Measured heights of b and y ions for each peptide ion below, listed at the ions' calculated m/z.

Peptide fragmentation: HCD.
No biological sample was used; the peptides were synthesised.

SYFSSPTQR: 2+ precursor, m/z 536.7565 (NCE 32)
175.119 21 y(1)
251.103 37 b(2)
251.143 3 y(4)^2
294.659 3 y(5)^2
398.171 5 b(3)
404.225 2 y(3)
501.278 50 y(4)
588.310 42 y(5)
675.342 95 y(6)
822.410 100 y(7)

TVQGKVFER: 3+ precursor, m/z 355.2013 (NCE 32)
175.119 66 y(1)
201.123 9 b(2)
226.119 3 y(3)^2
304.162 21 y(2)
339.700 5 y(5)^2
432.240 3 y(7)^2
451.230 100 y(3)
481.775 2 y(8)^2
550.298 89 y(4)
678.393 21 y(5)
735.415 36 y(6)
863.473 3 y(7)

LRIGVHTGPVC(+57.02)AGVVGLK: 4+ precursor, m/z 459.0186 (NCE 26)
147.113 6 y(1)
208.647 1 y(4)^2
260.197 2 y(2)
317.218 19 y(3)
322.211 4 y(7)^2
389.240 2 b(7)^2
397.554 1 b(11)^3
402.226 5 y(8)^2
416.287 32 y(4)
417.751 37 b(8)^2
466.277 22 b(9)^2
515.355 11 y(5)
515.811 100 b(10)^2
572.377 54 y(6)
595.827 30 b(11)^2
631.345 11 b(12)^2
643.414 43 y(7)
659.856 27 b(13)^2
676.425 5 b(6)
709.390 4 b(14)^2
803.444 8 y(8)
834.494 4 b(8)

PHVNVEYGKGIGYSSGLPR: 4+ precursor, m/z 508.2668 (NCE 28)
175.119 7 y(1)
193.132 2 y(3)^2
224.619 2 b(4)^2
235.119 27 b(2)
265.158 13 y(5)^2
272.172 57 y(2)
274.153 2 b(5)^2
308.674 12 y(6)^2
334.187 7 b(3)
338.674 10 b(6)^2
385.256 17 y(3)
442.277 100 y(4)
448.230 28 b(4)
495.256 7 y(14)^3
501.253 3 b(14)^3
503.769 17 y(10)^2
512.764 2 b(9)^2
528.279 2 y(15)^3
529.309 88 y(5)
541.275 8 b(10)^2
547.299 39 b(5)
567.817 3 y(11)^2
596.328 7 y(12)^2
597.817 5 b(11)^2
616.341 42 y(6)
626.328 47 b(12)^2
645.002 4 y(18)^3
676.341 33 b(6)
677.859 27 y(13)^2
707.859 33 b(13)^2
742.381 22 y(14)^2
751.375 10 b(14)^2
779.405 2 y(7)
791.915 1 y(15)^2
823.402 6 b(16)^2
836.426 5 y(8)
839.405 18 b(7)
896.426 8 b(8)
949.510 2 y(9)
1006.532 6 y(10)
1024.521 2 b(9)
1081.542 3 b(10)